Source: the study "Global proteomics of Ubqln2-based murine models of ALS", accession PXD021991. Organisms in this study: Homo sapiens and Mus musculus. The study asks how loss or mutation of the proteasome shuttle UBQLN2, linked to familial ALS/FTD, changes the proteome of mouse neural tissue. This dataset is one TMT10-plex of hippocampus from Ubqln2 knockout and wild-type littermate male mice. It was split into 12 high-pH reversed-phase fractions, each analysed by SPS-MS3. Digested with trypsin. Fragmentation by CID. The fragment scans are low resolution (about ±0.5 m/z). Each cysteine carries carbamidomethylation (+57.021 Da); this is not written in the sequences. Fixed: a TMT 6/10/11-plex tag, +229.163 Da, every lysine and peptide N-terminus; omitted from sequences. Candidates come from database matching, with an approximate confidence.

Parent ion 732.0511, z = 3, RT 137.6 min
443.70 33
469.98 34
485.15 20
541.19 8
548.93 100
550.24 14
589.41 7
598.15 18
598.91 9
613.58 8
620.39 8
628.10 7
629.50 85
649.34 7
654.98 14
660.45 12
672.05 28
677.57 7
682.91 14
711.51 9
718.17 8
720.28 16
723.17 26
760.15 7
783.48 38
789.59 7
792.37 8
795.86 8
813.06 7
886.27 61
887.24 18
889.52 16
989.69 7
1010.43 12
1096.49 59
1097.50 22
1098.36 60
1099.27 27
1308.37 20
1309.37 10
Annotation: 660.45 y5; 886.27 y7 +PE; 443.70 y7++; 1096.49 y9 +PL; 548.93 y9++; 613.58 y10++ +E; 677.57 y11++ +E; 783.48 y13++ +PN; 629.50 b4; 485.15 b7++ +PNE; 1098.36 b8 +E; 550.24 b8++; 598.15 b9++ +P; 1308.37 b10 +L; 654.98 b10++; 889.52 b14++; 1010.43 b16++ +EI; 589.41 b9-H2O++; 887.24 y7 13C; 1097.50 y9 13C; 1099.27 b8 13C; 1309.37 b10 13C
Interpretation: TQGLPNEEPLPEGWEIR
Reliability: fairly confident
Chemical formula: C95[13C]4H153N24[15N]O31 | Theoretical neutral mass: 2193.1269 Da | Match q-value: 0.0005 | From protein: NEDD4-like E3 ubiquitin-protein ligase WWP1 (Wwp1, Q8BZZ3) | Residues: 485-501 | Precursor neutral mass: 2193.131 Da | Order taken from the database: T1-L4, P5-N6, P11-E12, G13-W14, E15-I16